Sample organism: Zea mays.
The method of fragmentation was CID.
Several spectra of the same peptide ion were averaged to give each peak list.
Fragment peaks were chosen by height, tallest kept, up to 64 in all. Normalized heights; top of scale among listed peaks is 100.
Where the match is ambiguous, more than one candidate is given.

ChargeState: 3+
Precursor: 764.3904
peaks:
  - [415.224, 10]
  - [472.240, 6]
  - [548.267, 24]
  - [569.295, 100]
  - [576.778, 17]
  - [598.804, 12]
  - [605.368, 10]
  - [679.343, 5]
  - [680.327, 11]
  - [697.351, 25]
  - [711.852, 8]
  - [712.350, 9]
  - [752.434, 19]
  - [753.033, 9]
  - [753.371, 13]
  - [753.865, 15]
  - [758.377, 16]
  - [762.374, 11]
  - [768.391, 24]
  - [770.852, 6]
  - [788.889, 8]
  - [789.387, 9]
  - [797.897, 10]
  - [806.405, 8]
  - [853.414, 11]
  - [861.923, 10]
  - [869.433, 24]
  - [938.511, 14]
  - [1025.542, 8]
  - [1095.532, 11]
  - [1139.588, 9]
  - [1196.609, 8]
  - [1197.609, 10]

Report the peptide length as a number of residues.
21 residues in total.

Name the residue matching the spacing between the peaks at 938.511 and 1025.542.
Observed 87.031, residue mass 87.032, matched to serine (S).

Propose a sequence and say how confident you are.
LLQHLFWSNGPETAQPGPGNK
Estimated probability: 99%

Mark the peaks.
415.22 is y4, 472.24 is y5, 548.27 is y11²⁺, 569.30 is y6, 576.78 is y12²⁺, 598.80 is b10²⁺, 605.37 is b5, 680.33 is y7-NH3, 697.35 is y7, 711.85 is b12²⁺, 712.35 is b12²⁺ iso1, 752.43 is b6, 753.37 is b13-H2O²⁺, 753.87 is b13-NH3²⁺, 758.38 is prec-H2O³⁺, 762.37 is b13²⁺, 768.39 is y8, 788.89 is b14-H2O²⁺, 789.39 is b14-NH3²⁺, 797.90 is b14²⁺, 853.41 is b15-NH3²⁺, 861.92 is b15²⁺, 869.43 is y9, 938.51 is b7, 1025.54 is b8, 1095.53 is y11, 1139.59 is b9, 1196.61 is b10, 1197.61 is b10 iso1